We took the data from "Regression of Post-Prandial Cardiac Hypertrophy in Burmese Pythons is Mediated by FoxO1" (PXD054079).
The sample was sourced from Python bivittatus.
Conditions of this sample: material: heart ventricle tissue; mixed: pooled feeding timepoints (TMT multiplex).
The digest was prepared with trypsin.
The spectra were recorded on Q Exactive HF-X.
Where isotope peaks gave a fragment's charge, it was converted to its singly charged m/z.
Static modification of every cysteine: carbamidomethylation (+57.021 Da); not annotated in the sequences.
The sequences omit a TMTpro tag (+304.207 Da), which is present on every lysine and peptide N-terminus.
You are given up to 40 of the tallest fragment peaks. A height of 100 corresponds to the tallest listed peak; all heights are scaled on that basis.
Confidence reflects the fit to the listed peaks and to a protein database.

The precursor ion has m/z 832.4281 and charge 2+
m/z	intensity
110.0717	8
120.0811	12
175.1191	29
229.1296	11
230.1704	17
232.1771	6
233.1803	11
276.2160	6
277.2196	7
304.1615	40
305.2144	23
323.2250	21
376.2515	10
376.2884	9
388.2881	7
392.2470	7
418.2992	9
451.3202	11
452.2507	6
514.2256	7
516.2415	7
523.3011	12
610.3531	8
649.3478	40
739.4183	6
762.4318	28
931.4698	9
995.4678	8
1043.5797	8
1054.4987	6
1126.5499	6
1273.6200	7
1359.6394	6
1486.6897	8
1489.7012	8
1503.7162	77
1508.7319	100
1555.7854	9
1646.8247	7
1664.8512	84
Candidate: SFAQQFNSQFR
Match probability: 90%
Explained intensity: 12%
Backbone bonds with an ion: 3 of 10
Species: Python bivittatus
Order not fixed by the main ion series: F2-A3, Q4-F10
Peak assignments:
* 175.1191 = y1
* 1054.4987 = y8
* 392.2470 = b1
* 610.3531 = b3
* 120.0811 = Imm-F
* 305.2144 = cleaved tag